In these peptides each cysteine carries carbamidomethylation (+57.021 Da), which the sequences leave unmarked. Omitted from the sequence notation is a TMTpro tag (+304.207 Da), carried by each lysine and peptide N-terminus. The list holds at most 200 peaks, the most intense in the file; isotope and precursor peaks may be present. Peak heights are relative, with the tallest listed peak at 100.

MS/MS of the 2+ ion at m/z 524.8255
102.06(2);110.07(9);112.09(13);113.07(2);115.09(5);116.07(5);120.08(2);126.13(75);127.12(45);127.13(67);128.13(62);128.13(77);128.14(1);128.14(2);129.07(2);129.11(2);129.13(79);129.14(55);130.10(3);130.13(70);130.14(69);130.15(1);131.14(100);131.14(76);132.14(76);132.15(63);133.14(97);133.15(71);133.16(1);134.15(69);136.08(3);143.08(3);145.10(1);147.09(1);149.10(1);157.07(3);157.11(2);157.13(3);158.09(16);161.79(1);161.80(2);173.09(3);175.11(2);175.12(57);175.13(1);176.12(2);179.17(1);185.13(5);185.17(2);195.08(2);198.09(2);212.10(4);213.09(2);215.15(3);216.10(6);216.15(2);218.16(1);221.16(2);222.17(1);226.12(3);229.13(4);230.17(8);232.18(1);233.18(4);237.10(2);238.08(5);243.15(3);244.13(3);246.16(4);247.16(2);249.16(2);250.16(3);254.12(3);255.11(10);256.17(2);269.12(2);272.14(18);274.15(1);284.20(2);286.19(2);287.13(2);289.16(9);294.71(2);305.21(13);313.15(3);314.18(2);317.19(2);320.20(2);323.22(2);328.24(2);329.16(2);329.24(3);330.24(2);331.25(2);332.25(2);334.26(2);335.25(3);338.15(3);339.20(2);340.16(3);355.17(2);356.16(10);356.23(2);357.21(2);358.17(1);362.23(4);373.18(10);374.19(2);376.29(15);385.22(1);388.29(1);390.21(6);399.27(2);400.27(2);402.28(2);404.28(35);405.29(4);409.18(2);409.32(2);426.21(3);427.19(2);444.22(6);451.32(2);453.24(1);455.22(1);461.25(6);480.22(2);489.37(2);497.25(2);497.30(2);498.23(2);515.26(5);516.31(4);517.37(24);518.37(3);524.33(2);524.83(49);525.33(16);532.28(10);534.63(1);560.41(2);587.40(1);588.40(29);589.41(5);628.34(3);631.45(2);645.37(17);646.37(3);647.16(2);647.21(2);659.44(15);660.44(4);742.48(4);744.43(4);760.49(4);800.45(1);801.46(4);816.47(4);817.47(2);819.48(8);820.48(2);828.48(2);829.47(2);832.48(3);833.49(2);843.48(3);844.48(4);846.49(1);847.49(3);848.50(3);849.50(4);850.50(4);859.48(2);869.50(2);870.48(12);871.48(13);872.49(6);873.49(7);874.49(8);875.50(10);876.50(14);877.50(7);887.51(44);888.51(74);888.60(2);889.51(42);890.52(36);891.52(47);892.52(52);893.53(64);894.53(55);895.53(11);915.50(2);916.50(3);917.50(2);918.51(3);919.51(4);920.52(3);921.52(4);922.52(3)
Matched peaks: 175.12 = y1 +R, 289.16 = y2 +N, 390.21 = y3 +T, 461.25 = y4 +A, 532.28 = y5 +A, 645.37 = y6 +I, 404.28 = b1 +V, 517.37 = b2 +I, 588.40 = b3 +A, 659.44 = b4 +A, 760.49 = b5 +T, 157.11 = y1-H2O, 158.09 = y1-NH3, 272.14 = y2-NH3, 373.18 = y3-NH3, 444.22 = y4-NH3, 515.26 = y5-NH3, 628.34 = y6-NH3, 314.18 = y6-H2O(2+), 742.48 = b5-H2O, 376.29 = a1, 489.37 = a2, 560.41 = a3, 631.45 = a4, 516.31 = p-NH3(2+), 524.83 = p(2+), 226.12 = int(AAT-H2O), 244.13 = int(AAT), 256.17 = int(IAA), 269.12 = int(ATN-H2O), 287.13 = int(ATN), 357.21 = int(IAAT), 358.17 = int(AATN), 112.09 = immonium R-NH3, 129.11 = immonium R, 305.21 = tag ion, 126.13 = reporter, 127.12 = reporter, 127.13 = reporter, 128.13 = reporter, 128.13 = reporter, 128.14 = reporter, 128.14 = reporter, 129.13 = reporter, 129.14 = reporter, 130.13 = reporter, 130.14 = reporter, 131.14 = reporter, 131.14 = reporter, 132.14 = reporter, 132.15 = reporter, 133.14 = reporter, 133.15 = reporter, 133.16 = reporter, 134.15 = reporter, 176.12 = y1+i, 374.19 = y3-NH3+i, 405.29 = b1+i, 518.37 = b2+i, 525.33 = p(2+)+i, 589.41 = b3+i, 646.37 = y6+i, 660.44 = b4+i
Best hit: VIAATNR [confident, 99%]
Modifications: only the fixed ones; Chemical formula: C39[13C]7H82N12[15N]2O13; Theoretical neutral mass: 1047.6361 Da; Mass error: +0.3 ppm; Explained intensity: 66%; Bond coverage: 6 of 6; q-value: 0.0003; Protein match: 26S proteasome regulatory subunit 6A (PSMC3, P17980); Residues: 328-334; Observed mass: 1047.636 Da

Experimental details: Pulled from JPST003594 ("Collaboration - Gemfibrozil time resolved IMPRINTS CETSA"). Sample from Homo sapiens. The sample: strain: PC3; fraction: 12. Cleavage enzyme: trypsin. Acquired on Q Exactive with HCD.